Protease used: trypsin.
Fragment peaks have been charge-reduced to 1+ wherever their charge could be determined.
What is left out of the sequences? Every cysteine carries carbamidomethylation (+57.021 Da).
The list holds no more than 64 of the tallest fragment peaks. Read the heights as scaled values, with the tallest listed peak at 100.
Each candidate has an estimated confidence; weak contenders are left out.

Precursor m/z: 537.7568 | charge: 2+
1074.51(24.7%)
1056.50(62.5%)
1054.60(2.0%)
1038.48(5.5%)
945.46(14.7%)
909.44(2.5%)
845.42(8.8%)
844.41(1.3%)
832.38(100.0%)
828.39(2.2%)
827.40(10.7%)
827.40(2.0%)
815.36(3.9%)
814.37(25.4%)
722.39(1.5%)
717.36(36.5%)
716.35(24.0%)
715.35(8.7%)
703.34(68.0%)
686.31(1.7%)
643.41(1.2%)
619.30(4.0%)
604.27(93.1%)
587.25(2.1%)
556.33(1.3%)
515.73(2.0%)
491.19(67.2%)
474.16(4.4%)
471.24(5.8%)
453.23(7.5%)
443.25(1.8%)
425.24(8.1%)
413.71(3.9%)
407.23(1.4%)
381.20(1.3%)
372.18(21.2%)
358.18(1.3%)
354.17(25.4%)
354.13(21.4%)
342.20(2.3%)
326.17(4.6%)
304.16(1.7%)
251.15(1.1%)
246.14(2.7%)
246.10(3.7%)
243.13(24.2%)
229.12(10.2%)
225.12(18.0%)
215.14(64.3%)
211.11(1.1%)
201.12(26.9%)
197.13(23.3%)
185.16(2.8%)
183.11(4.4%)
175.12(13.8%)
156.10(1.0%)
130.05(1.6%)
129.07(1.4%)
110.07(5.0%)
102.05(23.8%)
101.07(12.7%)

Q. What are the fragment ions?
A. 304.16 = y2 | 604.27 = y5 | 703.34 = y6 | 832.38 = y7 | 945.46 = y8 | 243.13 = b2 | 372.18 = b3 | 471.24 = b4 | 130.05 = y1-H2O | 587.25 = y5-NH3 | 686.31 = y6-NH3 | 814.37 = y7-H2O | 815.36 = y7-NH3 | 225.12 = b2-H2O | 354.17 = b3-H2O | 453.23 = b4-H2O | 909.44 = b8-H2O | 102.05 = a1 | 215.14 = a2 | 443.25 = a4 | 1074.51 = p | 201.12 = EV-CO internal | 211.11 = EV-H2O internal | 229.12 = EV internal | 342.20 = IEV internal

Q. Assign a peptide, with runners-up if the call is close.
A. EIEVDANRE (99%)

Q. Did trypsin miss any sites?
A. The chain stayed uncut after R8, which makes 1.

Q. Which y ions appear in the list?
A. y2, y5, y6, y7 and y8.